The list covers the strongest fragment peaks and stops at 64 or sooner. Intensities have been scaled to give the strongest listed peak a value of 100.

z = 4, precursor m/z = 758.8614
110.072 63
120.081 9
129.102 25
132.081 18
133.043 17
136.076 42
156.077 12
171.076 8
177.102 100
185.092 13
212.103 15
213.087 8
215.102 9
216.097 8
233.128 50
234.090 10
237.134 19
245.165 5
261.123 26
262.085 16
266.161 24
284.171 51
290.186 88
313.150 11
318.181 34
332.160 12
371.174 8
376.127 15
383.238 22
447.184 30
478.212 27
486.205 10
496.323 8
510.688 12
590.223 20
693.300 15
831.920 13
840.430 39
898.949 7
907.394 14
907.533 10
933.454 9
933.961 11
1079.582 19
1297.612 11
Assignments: y(2) +HK at 284.171, y(3) +V at 383.238, y(4) +I at 496.323, y(9) at 907.533, y(11) +GD at 1079.582, y(16)^2+ at 840.430, y(18)^2+ +AD at 933.454, b(2) +[Carbamidomethyl]-FL at 318.181, b(3) +C[Carbamidomethyl] at 478.212, b(6) +TGG at 693.300, b(8) +VD at 907.394, y(1)-18 at 129.102, y(2)-18 at 266.161, y(16)-17^2+ at 831.920, a(1) at 177.102, a(2) at 290.186, internal DP-28 at 185.092, internal PN at 212.103, internal DP at 213.087, internal VD at 215.102, internal NT at 216.097, internal PY-28 at 233.128, internal C[Carbamidomethyl]T-28 at 234.090, internal VH at 237.134, internal PY at 261.123, internal C[Carbamidomethyl]T at 262.085, internal PNT at 313.150, internal PYA at 332.160, internal NTC[Carbamidomethyl] at 376.127, internal DPYA at 447.184, Imm-H at 110.072, Imm-F at 120.081, Imm-C(cam) at 133.043, Imm-Y at 136.076, y(18)^2+ 13C at 933.961
Best candidate: [Carbamidomethyl]-FLC[Carbamidomethyl]TGGVDPYADPNTC[Carbamidomethyl]KGDSGGPLIVHK - 40%; or something else - 60%
Precursor neutral mass: 3031.416 Da

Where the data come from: In terms of species, the sample is from Mus musculus. The study used heparin affinity proteomics to identify heparin-binding proteins in pancreas and plasma of normal mice and mice with caerulein-induced acute pancreatitis. This dataset covers the heparin-bound fraction of plasma from normal mice and mice with acute pancreatitis. Sample conditions: strain: CD1; material: plasma; extract: heparin-bound fraction; health: normal pancreas. The protease here was trypsin. Acquisition was done on Q Exactive.